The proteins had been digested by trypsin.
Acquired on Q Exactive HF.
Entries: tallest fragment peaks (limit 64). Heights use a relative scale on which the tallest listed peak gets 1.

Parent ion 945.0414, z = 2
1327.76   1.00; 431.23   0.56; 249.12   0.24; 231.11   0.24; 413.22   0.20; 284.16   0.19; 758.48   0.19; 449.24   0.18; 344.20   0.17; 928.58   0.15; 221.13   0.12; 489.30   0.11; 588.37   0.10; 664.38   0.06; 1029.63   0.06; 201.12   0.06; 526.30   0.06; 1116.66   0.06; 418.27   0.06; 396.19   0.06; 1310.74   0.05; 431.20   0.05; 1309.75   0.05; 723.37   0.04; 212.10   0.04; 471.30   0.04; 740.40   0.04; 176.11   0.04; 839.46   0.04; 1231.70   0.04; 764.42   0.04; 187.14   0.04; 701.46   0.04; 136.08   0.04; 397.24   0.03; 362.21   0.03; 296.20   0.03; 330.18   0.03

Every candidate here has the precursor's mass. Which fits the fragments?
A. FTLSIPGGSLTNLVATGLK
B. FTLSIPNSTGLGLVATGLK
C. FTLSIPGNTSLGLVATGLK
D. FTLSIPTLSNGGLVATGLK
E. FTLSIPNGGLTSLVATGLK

B
Tally of matched b and y ions: 11 for A, 13 for B, 10 for C, 10 for D and 10 for E.

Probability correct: 0.99
Annotated peaks: 418.27 y4 | 489.30 y5 | 588.37 y6 | 701.46 y7 | 758.48 y8 | 928.58 y10 | 1029.63 y11 | 1116.66 y12 | 1327.76 y14 | 664.38 y14++ | 249.12 b2 | 362.21 b3 | 449.24 b4 | 471.30 y5-H2O | 1309.75 y14-H2O | 1310.74 y14-NH3 | 231.11 b2-H2O | 344.20 b3-H2O | 431.23 b4-H2O | 221.13 a2 | 201.12 LS internal | 212.10 PN internal